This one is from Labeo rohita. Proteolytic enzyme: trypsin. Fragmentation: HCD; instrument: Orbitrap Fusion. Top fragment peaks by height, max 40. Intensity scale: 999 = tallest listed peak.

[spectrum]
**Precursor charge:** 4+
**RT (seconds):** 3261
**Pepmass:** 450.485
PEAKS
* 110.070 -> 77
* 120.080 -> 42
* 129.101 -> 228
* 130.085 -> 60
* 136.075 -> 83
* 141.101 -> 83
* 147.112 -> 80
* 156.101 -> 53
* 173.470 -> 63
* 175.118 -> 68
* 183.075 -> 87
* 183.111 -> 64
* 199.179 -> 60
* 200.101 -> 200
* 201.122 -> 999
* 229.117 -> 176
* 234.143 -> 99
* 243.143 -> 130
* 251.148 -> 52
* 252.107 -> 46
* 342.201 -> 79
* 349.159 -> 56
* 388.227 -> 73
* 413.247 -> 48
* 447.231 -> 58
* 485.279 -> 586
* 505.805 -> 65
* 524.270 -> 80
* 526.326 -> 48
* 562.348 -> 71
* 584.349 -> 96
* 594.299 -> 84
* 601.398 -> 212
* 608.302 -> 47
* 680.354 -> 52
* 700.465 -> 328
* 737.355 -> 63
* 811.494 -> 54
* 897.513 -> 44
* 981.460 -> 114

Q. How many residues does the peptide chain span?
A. The peptide has 15 residues.

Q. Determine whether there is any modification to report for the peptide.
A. Reportable modification: yes; carbamidomethylation on C11.

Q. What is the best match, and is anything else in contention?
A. DLPNHLKPFEC(cam)TLSK (very strong, 99%)

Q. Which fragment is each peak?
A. 147.112 = y1; 234.143 = y2; 608.302 = y5; 981.460 = y8; 680.354 = y11^2; 524.270 = y13^3; 229.117 = b2; 129.101 = y1-H2O; 130.085 = y1-NH3; 201.122 = a2; 349.159 = internal PNH; 110.070 = imm H; 120.080 = imm F
Apparently also in the isolation window: DLLLANKVPAAAR (3+), giving 175.118 = y1; 342.201 = b3; 388.227 = y4; 485.279 = y5; 584.349 = y6